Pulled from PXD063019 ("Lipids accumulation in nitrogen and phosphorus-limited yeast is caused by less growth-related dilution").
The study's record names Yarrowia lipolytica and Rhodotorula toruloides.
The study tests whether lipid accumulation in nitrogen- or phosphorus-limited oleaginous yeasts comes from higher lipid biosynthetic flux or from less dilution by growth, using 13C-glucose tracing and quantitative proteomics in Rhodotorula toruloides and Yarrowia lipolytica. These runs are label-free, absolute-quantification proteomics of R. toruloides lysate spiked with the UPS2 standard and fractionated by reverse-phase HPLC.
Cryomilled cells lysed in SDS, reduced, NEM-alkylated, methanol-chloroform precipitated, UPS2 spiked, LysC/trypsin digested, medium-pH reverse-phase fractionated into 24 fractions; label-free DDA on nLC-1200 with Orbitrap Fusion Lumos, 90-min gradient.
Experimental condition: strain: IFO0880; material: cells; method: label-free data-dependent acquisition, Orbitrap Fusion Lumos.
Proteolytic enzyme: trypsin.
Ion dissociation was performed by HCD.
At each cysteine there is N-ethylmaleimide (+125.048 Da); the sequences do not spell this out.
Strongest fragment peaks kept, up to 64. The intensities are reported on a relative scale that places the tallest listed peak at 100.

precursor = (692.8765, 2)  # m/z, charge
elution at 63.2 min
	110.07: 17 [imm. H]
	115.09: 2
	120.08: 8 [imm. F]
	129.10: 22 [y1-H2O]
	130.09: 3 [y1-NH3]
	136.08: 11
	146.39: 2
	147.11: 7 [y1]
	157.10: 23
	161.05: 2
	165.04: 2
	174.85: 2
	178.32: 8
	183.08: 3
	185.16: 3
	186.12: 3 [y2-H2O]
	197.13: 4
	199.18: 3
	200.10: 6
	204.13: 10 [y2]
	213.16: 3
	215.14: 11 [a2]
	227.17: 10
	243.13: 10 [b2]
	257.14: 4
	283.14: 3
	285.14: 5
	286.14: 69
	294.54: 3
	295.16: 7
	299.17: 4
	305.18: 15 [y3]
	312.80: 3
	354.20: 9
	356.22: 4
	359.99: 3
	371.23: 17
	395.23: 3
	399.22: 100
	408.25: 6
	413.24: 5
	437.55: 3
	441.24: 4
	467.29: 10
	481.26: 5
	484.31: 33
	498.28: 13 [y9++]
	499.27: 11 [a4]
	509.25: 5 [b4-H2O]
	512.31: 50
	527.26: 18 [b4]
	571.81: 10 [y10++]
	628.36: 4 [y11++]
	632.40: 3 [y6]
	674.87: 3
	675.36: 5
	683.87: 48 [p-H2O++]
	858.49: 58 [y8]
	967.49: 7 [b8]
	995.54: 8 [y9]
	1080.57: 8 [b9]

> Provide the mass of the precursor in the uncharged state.
1383.738 Da. Working: subtract the proton mass 1.00728 from the m/z, then multiply by 2.

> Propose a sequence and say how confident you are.
Q[Deamidated]LFHPETLITGK - high, 99%

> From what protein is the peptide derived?
Tubulin alpha chain (FGENESH: predicted gene_11.138, A0A0K3CRK8, Rhodotorula toruloides), residues 86 to 97 (shared; other genes: 2).

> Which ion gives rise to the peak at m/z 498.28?
The ion y9++ gives the peak at m/z 498.28; it corresponds to the last 9 residues (HPETLITGK), charge 2+.

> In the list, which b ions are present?
b2, b4, b8 and b9.